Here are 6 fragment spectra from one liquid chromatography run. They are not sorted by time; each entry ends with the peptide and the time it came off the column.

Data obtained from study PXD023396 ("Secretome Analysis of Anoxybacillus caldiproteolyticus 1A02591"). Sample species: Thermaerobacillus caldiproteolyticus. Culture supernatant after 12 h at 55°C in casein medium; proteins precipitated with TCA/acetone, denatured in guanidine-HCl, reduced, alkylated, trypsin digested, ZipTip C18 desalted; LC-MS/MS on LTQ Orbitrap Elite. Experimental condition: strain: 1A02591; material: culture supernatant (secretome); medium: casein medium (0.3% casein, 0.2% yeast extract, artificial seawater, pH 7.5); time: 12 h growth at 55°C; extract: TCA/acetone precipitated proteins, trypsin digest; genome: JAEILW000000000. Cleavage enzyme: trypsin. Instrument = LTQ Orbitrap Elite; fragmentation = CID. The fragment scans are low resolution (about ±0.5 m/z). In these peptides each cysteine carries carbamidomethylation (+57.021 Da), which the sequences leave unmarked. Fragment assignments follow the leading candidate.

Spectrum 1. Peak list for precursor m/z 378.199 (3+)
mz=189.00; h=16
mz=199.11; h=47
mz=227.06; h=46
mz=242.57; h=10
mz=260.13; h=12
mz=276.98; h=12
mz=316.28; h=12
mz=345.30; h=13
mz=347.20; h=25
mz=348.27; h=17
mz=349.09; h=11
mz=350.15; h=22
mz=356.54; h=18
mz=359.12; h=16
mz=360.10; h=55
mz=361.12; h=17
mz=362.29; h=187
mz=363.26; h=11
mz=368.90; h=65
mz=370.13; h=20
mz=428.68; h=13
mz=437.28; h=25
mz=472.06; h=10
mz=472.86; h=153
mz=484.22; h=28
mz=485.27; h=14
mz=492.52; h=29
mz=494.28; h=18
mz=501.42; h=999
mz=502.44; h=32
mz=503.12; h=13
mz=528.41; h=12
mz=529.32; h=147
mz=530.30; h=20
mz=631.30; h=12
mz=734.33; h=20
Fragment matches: 347.20 is y3 | 472.86 is y8++ | 501.42 is y9++
What it could be:
1) MGAEIFHSLK (confidence 99%)
Retention time: 65.8 min

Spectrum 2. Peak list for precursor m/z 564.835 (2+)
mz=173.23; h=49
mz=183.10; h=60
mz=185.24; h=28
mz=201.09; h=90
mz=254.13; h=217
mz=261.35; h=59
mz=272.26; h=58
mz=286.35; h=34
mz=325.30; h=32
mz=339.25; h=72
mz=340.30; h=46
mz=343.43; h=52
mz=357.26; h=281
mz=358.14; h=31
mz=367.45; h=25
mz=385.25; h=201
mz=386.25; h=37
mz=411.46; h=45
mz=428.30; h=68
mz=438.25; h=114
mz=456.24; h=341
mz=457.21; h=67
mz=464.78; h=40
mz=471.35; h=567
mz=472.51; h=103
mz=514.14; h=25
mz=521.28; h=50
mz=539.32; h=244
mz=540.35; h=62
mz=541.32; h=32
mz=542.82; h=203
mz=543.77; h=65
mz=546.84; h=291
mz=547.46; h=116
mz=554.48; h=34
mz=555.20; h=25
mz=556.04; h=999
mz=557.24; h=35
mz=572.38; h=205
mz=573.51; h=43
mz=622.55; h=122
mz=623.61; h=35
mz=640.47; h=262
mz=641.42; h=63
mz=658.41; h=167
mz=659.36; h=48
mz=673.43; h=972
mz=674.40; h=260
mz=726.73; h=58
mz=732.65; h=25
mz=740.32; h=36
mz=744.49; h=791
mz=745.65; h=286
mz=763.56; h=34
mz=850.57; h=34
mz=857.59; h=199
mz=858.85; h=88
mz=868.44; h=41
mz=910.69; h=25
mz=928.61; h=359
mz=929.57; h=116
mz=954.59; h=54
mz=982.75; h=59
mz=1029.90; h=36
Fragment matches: 471.35 is y4 | 572.38 is y5 | 673.43 is y6 | 744.49 is y7 | 857.59 is y8 | 928.61 is y9 | 464.78 is y9++ | 201.09 is b2 | 272.26 is b3 | 385.25 is b4 | 456.24 is b5 | 658.41 is b7 | 868.44 is b9 | 183.10 is b2-H2O | 254.13 is b3-H2O | 438.25 is b5-H2O | 539.32 is b6-H2O | 640.47 is b7-H2O | 850.57 is b9-H2O | 173.23 is a2 | 428.30 is a5 | 954.59 is a10 | 357.26 is a4 or y3-NH3 | 556.04 is p-H2O++ | 386.25 is b4 M+1 | 457.21 is b5 M+1 | 472.51 is y4 M+1 | 540.35 is b6-H2O M+1 | 573.51 is y5 M+1 | 641.42 is b7-H2O M+1 | 659.36 is b7 M+1 | 674.40 is y6 M+1 | 745.65 is y7 M+1 | 929.57 is y9 M+1
What it could be:
1) VTALATTPINK (confidence 99%)
Retention time: 51.1 min

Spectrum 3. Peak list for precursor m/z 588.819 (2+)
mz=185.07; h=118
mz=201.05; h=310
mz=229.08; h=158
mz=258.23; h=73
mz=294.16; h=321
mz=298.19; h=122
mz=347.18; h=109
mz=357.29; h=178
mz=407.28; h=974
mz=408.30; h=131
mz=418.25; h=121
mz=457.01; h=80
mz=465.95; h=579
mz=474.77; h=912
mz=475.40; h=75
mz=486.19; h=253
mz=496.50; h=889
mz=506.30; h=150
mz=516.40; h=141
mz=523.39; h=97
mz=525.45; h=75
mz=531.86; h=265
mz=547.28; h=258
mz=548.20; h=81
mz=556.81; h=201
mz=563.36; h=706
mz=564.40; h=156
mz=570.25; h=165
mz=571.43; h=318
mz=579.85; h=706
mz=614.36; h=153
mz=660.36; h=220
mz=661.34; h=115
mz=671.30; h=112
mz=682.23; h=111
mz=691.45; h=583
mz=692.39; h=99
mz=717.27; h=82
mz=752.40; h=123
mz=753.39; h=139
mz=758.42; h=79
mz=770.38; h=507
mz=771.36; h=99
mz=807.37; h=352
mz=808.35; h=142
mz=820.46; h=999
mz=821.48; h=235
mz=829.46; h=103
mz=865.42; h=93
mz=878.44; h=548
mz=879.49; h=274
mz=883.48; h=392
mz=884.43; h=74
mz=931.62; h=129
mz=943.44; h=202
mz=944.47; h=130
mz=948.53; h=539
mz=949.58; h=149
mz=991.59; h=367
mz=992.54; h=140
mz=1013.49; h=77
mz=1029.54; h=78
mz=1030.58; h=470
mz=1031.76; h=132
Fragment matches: 294.16 is y2 | 407.28 is y3 | 506.30 is y4 | 563.36 is y5 | 691.45 is y6 | 820.46 is y7 | 948.53 is y8 | 474.77 is y8++ | 229.08 is b2 | 357.29 is b3 | 486.19 is b4 | 614.36 is b5 | 671.30 is b6 | 770.38 is b7 | 883.48 is b8 | 1030.58 is b9 | 752.40 is b7-H2O | 753.39 is b7-NH3 | 865.42 is b8-H2O | 1013.49 is b9-NH3 | 201.05 is a2 | 579.85 is p-H2O++ | 408.30 is y3 M+1 | 564.40 is y5 M+1 | 692.39 is y6 M+1 | 771.36 is b7 M+1 | 821.48 is y7 M+1 | 884.43 is b8 M+1 | 949.58 is y8 M+1 | 1031.76 is b9 M+1
What it could be:
1) DLQEQGVLFK (confidence 99%)
Retention time: 74.6 min

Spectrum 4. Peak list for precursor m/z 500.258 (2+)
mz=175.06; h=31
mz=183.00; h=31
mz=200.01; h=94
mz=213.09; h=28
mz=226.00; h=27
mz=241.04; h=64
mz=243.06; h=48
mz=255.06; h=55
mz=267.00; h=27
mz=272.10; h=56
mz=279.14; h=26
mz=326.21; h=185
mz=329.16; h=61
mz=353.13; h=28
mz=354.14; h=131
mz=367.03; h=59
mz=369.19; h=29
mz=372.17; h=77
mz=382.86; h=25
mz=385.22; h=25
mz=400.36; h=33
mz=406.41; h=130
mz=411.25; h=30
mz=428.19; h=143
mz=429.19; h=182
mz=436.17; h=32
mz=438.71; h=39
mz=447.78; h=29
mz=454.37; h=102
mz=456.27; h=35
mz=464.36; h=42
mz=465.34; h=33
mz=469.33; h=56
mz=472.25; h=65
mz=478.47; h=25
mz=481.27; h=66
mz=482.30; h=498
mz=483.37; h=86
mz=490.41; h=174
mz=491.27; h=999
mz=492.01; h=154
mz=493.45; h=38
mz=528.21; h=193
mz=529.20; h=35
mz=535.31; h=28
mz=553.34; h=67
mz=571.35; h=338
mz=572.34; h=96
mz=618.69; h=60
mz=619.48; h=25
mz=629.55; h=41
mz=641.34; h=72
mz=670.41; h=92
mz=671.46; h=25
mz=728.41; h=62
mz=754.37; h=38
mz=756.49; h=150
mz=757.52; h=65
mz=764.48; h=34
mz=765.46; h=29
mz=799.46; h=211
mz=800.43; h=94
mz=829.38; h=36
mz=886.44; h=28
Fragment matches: 372.17 is y3 | 429.19 is y4 | 528.21 is y5 | 641.34 is y6 | 728.41 is y7 | 829.38 is y8 | 886.44 is y9 | 272.10 is b3 | 472.25 is b5 | 571.35 is b6 | 765.46 is b8 | 354.14 is y3-H2O | 411.25 is y4-H2O | 406.41 is y8-H2O++ | 454.37 is b5-H2O | 553.34 is b6-H2O | 491.27 is p-H2O++ | 529.20 is y5 M+1 | 572.34 is b6 M+1
What it could be:
1) LGTSLVGHES (confidence 99%)
Retention time: 42.4 min

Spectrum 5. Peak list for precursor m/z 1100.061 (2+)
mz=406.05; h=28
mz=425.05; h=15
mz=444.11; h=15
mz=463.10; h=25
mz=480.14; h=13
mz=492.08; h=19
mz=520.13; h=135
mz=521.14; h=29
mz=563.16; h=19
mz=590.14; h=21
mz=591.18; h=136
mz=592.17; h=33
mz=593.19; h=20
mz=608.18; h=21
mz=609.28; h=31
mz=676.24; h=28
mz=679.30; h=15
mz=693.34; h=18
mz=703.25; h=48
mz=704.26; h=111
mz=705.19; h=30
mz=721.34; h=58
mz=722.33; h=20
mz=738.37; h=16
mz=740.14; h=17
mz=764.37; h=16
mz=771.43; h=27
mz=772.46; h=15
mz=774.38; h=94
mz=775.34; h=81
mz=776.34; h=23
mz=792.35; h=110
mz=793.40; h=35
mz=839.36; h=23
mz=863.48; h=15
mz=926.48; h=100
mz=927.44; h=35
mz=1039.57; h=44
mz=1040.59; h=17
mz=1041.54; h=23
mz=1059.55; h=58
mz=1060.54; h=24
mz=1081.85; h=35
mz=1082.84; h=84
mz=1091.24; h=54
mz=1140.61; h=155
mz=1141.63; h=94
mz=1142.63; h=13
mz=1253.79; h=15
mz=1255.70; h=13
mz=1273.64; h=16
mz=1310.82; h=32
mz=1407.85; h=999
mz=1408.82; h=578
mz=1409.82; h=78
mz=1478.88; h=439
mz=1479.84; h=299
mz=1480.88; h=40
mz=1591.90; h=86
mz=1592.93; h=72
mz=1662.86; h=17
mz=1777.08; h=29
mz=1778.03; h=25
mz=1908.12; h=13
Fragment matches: 609.28 is y5 | 738.37 is y6 | 839.36 is y7 | 926.48 is y8 | 1039.57 is y9 | 1140.61 is y10 | 1310.82 is y12 | 1407.85 is y13 | 1478.88 is y14 | 1591.90 is y15 | 1777.08 is y18 | 608.18 is b6 | 792.35 is b8 | 1059.55 is b11 | 1273.64 is b13 | 406.05 is b3-NH3 | 463.10 is b4-NH3 | 520.13 is b5-NH3 | 590.14 is b6-H2O | 591.18 is b6-NH3 | 703.25 is b7-H2O | 704.26 is b7-NH3 | 774.38 is b8-H2O | 1041.54 is b11-H2O | 1255.70 is b13-H2O | 1091.24 is p-H2O++ | 521.14 is b5-NH3 M+1 | 592.17 is b6-NH3 M+1 | 705.19 is b7-NH3 M+1 | 793.40 is b8 M+1 | 927.44 is y8 M+1 | 1040.59 is y9 M+1 | 1060.54 is b11 M+1 | 1141.63 is y10 M+1 | 1408.82 is y13 M+1 | 1479.84 is y14 M+1 | 1592.93 is y15 M+1 | 1778.03 is y18 M+1
What it could be:
1) QYMGGAIAPGITISTEALYSR (confidence 99%)
Retention time: 86.6 min

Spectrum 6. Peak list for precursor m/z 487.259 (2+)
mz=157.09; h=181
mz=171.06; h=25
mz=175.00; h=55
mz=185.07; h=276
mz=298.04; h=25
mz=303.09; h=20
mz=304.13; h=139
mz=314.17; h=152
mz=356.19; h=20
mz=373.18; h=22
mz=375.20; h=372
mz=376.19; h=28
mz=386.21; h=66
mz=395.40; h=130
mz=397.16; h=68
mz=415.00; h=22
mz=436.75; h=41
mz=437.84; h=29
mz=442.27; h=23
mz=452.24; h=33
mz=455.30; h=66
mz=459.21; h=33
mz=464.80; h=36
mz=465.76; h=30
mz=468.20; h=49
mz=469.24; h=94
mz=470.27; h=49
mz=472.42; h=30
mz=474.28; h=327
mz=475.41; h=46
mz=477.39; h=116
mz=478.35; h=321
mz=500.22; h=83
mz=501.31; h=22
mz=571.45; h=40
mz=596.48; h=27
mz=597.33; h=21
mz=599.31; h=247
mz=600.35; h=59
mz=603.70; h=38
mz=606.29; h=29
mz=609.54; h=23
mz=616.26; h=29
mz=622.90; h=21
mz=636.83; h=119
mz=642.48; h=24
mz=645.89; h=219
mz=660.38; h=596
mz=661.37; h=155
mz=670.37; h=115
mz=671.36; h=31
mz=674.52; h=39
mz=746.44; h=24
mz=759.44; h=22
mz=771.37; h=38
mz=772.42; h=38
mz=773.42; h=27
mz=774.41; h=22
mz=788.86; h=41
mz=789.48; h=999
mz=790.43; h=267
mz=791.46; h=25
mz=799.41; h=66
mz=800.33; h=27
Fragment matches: 304.13 is y2 | 375.20 is y3 | 474.28 is y4 | 660.38 is y5 | 789.48 is y6 | 395.40 is y6++ | 185.07 is b2 | 314.17 is b3 | 500.22 is b4 | 599.31 is b5 | 670.37 is b6 | 799.41 is b7 | 772.42 is y6-NH3 | 157.09 is a2 or y1-H2O | 478.35 is p-H2O++ | 376.19 is y3 M+1 | 475.41 is y4 M+1 | 501.31 is b4 M+1 | 600.35 is b5 M+1 | 661.37 is y5 M+1 | 671.36 is b6 M+1 | 790.43 is y6 M+1 | 800.33 is b7 M+1
What it could be:
1) AIEWVAER (confidence 99%)
Retention time: 63.0 min